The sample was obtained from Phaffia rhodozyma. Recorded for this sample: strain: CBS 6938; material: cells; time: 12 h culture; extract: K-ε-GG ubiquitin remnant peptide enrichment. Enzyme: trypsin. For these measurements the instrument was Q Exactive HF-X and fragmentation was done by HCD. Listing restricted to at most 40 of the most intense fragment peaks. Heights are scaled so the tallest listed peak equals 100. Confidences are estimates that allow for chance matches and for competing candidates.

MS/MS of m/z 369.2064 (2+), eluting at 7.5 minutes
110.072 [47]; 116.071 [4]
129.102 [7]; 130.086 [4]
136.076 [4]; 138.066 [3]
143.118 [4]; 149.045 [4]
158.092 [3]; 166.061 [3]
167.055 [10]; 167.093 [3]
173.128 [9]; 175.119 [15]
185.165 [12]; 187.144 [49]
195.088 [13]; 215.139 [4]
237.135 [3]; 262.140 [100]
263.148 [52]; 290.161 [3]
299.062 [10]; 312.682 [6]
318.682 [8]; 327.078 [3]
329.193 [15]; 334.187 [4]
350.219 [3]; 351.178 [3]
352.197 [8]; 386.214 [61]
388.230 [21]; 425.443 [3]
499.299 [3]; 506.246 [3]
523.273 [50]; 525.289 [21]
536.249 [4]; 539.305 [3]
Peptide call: TIHGPGR (confidence 99%)
Mods: none | Monoisotopic mass: 736.3980 Da | Precursor error: +0.3 ppm | Share of listed intensity explained: 65% | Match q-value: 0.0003 | Protein match: Uncharacterized protein (A0A0F7ST69) | Protein positions: 56-62 | Species: Phaffia rhodozyma | Precursor neutral mass: 736.398 Da | Residues the ladder does not order: P5-G6
Fragment annotation:
- 262.140: y5++
- 386.214: y4
- 523.273: y5
- 187.144: a2
- 110.072: imm. H
- 329.193: y3
- 175.119: y1
- 195.088: internal-HG
- 352.197: b3
- 318.682: y6++
- 334.187: b3-H2O
- 215.139: b2
- 158.092: y1-NH3
- 167.093: internal-HG-CO
- 506.246: y5-NH3